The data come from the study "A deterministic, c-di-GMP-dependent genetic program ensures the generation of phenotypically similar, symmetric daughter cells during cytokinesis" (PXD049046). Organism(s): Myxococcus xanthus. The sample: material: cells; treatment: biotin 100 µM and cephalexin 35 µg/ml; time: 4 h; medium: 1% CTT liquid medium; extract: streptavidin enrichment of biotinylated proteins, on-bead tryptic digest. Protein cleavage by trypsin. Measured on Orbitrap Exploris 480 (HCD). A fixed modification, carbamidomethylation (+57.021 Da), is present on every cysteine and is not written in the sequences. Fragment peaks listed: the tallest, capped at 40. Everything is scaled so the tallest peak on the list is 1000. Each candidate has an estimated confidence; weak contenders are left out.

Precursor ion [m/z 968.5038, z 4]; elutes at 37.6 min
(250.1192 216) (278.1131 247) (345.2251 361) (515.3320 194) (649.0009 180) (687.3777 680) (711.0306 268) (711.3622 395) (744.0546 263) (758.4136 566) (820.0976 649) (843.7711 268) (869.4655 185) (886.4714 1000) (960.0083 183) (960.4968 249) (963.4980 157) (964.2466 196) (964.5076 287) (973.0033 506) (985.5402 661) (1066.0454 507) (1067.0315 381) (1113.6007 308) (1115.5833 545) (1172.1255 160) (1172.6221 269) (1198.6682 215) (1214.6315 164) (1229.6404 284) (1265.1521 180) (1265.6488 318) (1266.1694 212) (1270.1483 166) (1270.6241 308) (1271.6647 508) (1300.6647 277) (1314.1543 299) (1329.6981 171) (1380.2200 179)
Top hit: K(bio)GVTLLHVDREVANADWVLDAAGTQVQAGDAVVAR
Probability correct: 35%
Labelled peaks: 886.4714 y9, 687.3777 y7, 985.5402 y10, 820.0976 b20 3+, 758.4136 y8, 1115.5833 b18 2+, 1271.6647 y13, 1066.0454 b17 2+, 973.0033 b16 2+, 711.3622 b17 3+ 13C, 345.2251 y3, 1265.6488 b21 2+ 13C, 1113.6007 y11, 964.5076 b16-NH3 2+, 1229.6404 b20 2+, 1300.6647 b22 2+, 1172.6221 b9-NH3, 843.7711 b21 3+, 711.0306 b17 3+, 744.0546 b18 3+, 964.2466 parent-NH3 4+, 515.3320 y5, 649.0009 b16 3+, 1265.1521 b21 2+, 1214.6315 y12, 1172.1255 b19 2+